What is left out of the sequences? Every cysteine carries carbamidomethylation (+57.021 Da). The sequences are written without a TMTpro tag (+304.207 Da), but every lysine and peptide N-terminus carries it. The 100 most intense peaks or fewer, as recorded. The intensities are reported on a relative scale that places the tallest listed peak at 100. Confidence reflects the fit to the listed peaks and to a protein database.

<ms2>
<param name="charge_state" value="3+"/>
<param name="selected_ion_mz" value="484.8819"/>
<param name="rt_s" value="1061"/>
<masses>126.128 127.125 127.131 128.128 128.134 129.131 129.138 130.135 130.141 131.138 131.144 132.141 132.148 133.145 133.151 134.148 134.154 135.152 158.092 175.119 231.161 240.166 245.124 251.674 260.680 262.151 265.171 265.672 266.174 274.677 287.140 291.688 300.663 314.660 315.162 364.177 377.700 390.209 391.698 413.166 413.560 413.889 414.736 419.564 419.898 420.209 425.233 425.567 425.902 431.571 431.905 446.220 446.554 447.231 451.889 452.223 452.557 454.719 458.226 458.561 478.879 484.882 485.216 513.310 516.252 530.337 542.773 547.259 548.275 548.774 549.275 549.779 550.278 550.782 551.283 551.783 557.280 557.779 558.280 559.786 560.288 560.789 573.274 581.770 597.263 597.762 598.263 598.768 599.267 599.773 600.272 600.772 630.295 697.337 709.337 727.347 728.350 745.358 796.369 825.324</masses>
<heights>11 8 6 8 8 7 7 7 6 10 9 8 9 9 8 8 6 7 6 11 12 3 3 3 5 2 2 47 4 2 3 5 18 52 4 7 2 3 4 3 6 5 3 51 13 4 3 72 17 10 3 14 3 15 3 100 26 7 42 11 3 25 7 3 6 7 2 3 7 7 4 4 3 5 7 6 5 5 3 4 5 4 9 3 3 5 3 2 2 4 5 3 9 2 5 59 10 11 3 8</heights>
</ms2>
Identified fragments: 175.119 [y1]; 262.151 [y2]; 390.209 [y4]; 447.231 [y5]; 825.324 [y9]; 413.166 [y9++]; 231.161 [b1++]; 314.660 [b2++]; 391.698 [b4++]; 420.209 [b5++]; 158.092 [y1-NH3]; 245.124 [y2-NH3]; 516.252 [y6-H3PO4]; 573.274 [y7-H3PO4]; 287.140 [y7-H3PO4++]; 630.295 [y8-H3PO4]; 727.347 [y9-H3PO4]; 364.177 [y9-H3PO4++]; 530.337 [b2-H3PO4]; 265.672 [b2-H3PO4++]; 454.719 [b6-H3PO4++]; 547.259 [b9-H3PO4++]; 452.223 [p-H3PO4+++]; 478.879 [p-H2O+++]; 484.882 [p+++]; 126.128 [reporter]; 127.125 [reporter]; 127.131 [reporter]; 128.128 [reporter]; 128.134 [reporter]; 129.131 [reporter]; 129.138 [reporter]; 130.135 [reporter]; 130.141 [reporter]; 131.138 [reporter]; 131.144 [reporter]; 132.141 [reporter]; 132.148 [reporter]; 133.145 [reporter]; 133.151 [reporter]; 134.148 [reporter]; 134.154 [reporter]; 135.152 [reporter]; 266.174 [b2-H3PO4++ isotope]; 315.162 [b2++ isotope]; 452.557 [p-H3PO4+++ isotope]; 485.216 [p+++ isotope]; 728.350 [y9-H3PO4 isotope]
Hits:
* RS[+79.9663]PGGS[+79.9663]GGASR: confident
Chemical formula: C45[13C]7H92N18[15N]2O24P2 | Calculated mass: 1451.6244 Da | Share of listed intensity explained: 59% | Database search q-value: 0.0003 | Protein match: Endoplasmic reticulum metallopeptidase 1 (ERMP1, Q7Z2K6) | Protein positions: 52-62 | Organism: Homo sapiens | Neutral mass: 1451.624 Da | Stretches of unproven order: P3-G4, G8-A9

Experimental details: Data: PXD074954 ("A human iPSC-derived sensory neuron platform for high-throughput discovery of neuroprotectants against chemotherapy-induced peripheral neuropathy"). Derived from Homo sapiens. Sample details: run type: fraction series; extract: Fe-NTA phosphopeptide enrichment; fraction: 7. Proteins were cut into peptides with trypsin. Note that the data were acquired on Orbitrap Ascend with HCD fragmentation.